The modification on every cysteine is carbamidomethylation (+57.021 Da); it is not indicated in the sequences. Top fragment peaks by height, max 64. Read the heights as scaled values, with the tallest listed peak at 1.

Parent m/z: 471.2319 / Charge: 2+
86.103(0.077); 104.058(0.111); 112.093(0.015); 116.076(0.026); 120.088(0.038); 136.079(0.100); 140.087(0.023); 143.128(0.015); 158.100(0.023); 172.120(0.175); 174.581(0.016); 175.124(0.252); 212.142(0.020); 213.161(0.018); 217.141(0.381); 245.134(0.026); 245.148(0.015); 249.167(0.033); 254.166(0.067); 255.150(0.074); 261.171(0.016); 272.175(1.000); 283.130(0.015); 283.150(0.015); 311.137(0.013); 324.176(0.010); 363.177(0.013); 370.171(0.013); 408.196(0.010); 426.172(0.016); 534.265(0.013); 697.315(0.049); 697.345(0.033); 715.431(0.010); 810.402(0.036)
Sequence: MLYFDPR
Certainty: secure, 99%
Modifications: none
Formula: C44H64N10O11S
Mass error: +1.7 ppm
Bonds covered: 5 of 6
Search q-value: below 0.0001
Observed mass: 940.449 Da
Stretches of unproven order: F4-D5
Identified fragments:
* 175.124 = y_1
* 272.175 = y_2
* 534.265 = y_4
* 697.345 = y_5
* 810.402 = y_6
* 245.134 = b_2
* 408.196 = b_3
* 254.166 = y_2-18
* 255.150 = y_2-17
* 370.171 = y_3-17
* 217.141 = a_2
* 283.150 = internal YF-28
* 311.137 = internal YF
* 426.172 = internal YFD
* 136.079 = imm Y

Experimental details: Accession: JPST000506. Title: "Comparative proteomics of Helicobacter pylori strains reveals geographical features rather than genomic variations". Experimental condition: organism: Helicobacter pylori. The digesting enzyme was trypsin.